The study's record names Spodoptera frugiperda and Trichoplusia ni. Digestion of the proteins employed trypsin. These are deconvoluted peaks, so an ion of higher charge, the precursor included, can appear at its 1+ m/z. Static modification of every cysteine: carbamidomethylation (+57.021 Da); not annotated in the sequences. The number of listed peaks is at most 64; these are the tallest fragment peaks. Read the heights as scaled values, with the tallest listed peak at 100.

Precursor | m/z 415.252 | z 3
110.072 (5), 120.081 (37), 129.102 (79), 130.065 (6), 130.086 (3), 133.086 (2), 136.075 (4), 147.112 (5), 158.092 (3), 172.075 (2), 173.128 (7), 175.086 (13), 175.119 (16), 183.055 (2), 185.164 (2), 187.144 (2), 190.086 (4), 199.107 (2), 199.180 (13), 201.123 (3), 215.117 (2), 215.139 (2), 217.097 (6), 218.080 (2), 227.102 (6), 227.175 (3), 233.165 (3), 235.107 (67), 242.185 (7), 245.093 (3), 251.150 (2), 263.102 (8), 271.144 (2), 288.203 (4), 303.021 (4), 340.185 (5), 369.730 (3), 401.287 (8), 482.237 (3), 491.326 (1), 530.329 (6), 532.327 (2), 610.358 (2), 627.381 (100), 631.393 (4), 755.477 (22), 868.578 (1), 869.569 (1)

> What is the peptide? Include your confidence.
DFLLKPEILR
Probability correct: 0.99

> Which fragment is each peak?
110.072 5 ?
120.081 37 Imm-F
129.102 79 ?
130.065 6 ?
130.086 3 ?
133.086 2 ?
136.075 4 ?
147.112 5 ?
158.092 3 y1-NH3
172.075 2 ?
173.128 7 ?
175.086 13 ?
175.119 16 y1
183.055 2 ?
185.164 2 ?
187.144 2 ?
190.086 4 ?
199.107 2 PE-CO internal
199.180 13 LL-CO internal
201.123 3 ?
215.117 2 ?
215.139 2 ?
217.097 6 ?
218.080 2 ?
227.102 6 PE internal
227.175 3 LL internal
233.165 3 ?
235.107 67 a2
242.185 7 LK internal
245.093 3 b2-H2O
251.150 2 ?
263.102 8 b2
271.144 2 ?
288.203 4 y2
303.021 4 ?
340.185 5 PEI internal
369.730 3 y6-NH3^2
401.287 8 y3
482.237 3 ?
491.326 1 y8^2
530.329 6 y4
532.327 2 ?
610.358 2 y5-NH3
627.381 100 y5
631.393 4 ?
755.477 22 y6
868.578 1 ?
869.569 1 ?

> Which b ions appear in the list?
b2.

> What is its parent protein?
RNA helicase (LOC118274820, A0A2H1VKS8, Spodoptera frugiperda), residues 47 to 56.

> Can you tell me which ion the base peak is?
m/z 627.381 is identified as y5, representing the last 5 residues (PEILR), charge 1+.

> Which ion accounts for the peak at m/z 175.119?
That's y1 at m/z 175.119, in other words the last residue (R), charge 1+.